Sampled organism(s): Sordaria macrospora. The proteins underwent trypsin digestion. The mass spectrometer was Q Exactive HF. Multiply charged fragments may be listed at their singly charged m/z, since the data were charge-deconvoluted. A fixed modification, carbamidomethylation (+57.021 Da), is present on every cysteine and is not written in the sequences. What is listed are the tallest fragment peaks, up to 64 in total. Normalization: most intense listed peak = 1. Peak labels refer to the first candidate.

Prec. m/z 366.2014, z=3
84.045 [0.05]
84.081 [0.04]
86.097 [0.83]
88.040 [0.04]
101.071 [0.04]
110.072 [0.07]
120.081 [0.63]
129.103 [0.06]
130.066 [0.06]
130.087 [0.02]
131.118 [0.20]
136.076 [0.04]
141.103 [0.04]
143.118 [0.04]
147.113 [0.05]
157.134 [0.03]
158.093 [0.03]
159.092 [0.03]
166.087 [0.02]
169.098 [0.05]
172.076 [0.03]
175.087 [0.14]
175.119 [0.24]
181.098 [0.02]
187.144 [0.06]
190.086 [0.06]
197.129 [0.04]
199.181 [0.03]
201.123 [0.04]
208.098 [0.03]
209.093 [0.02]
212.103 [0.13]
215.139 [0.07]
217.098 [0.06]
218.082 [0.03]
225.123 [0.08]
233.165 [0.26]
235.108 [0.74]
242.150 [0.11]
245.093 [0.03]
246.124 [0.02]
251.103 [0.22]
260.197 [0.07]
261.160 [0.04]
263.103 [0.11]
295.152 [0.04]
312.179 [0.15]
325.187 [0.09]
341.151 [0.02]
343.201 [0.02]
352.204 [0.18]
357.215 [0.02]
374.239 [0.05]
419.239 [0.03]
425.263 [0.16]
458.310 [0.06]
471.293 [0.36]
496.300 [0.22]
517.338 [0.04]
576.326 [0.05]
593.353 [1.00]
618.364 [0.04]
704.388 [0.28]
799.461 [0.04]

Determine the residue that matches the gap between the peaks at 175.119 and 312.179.
Here the gap is 137.060, a match for histidine (H) with its residue mass of 137.059.

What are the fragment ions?
84.045 [Q-17 immonium], 86.097 [L/I immonium], 88.040 [a(1)], 101.071 [Q immonium], 110.072 [H immonium], 120.081 [F immonium], 141.103 [int PA-28], 158.093 [y(1)-17], 169.098 [int PA], 175.119 [y(1)], 233.165 [int FL-28], 235.108 [a(2)], 242.150 [int LQ], 245.093 [b(2)-18], 261.160 [int FL], 263.103 [b(2)], 295.152 [y(2)-17], 312.179 [y(2)], 419.239 [int PALH], 425.263 [y(3)], 496.300 [y(4)], 576.326 [y(5)-17], 593.353 [y(5)], 704.388 [y(6)-17]

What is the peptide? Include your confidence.
DFLQPALHR (confidence 0.99)

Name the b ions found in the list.
b2.